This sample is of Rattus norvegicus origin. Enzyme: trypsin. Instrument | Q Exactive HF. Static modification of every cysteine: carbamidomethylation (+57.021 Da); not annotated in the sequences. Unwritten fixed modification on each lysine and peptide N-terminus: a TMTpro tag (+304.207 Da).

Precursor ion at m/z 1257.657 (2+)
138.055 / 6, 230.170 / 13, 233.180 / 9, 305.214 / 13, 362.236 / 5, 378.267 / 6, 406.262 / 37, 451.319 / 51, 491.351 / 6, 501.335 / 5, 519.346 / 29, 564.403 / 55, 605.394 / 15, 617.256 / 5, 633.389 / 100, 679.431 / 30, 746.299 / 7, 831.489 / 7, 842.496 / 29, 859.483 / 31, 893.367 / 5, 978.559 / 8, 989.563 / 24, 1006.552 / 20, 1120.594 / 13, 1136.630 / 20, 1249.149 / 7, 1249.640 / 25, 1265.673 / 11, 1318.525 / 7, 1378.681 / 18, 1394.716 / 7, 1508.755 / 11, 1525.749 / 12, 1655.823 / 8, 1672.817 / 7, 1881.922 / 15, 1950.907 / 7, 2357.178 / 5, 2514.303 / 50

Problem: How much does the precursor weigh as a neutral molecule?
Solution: 2513.299 Da [(m/z − 1.00728) × 2].

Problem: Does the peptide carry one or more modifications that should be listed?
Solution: No.

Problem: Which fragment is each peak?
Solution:
y1+ +K	451.32
y2+ +I	564.40
y3+ +D	679.43
y4+ +Y	842.50
y5+ +F	989.56
y6+ +F	1136.63
y7+ +E	1265.67
y8+ +E	1394.72
y9+ +N	1508.76
y10+ +F	1655.82
y12+ +PE	1881.92
b1+ +T	406.26
b2+ +L	519.35
b3+ +N	633.39
b5+ +PE	859.48
b6+ +F	1006.55
b7+ +N	1120.59
b8+ +E	1249.64
b9+ +E	1378.68
b10+ +F	1525.75
b11+ +F	1672.82
b13+ +YD	1950.91
b2-H2O+	501.34
a1+	378.27
a2+	491.35
a3+	605.39
a5+	831.49
a6+	978.56
parent-NH3++	1249.15
parent+	2514.30
int(PEFNE)	617.26
int(PEFNEE)	746.30
tag ion	305.21

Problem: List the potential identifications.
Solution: TLNPEFNEEFFYDIK
Certainty: 99%

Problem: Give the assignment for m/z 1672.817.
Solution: The annotation at m/z 1672.817 is b11+, which stands for the first 11 residues (TLNPEFNEEFF), charge 1+.

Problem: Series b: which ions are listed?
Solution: b1, b2, b3, b5, b6, b7, b8, b9, b10, b11 and b13.

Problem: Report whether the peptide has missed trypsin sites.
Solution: No missed sites.

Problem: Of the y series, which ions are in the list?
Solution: y1, y2, y3, y4, y5, y6, y7, y8, y9, y10 and y12.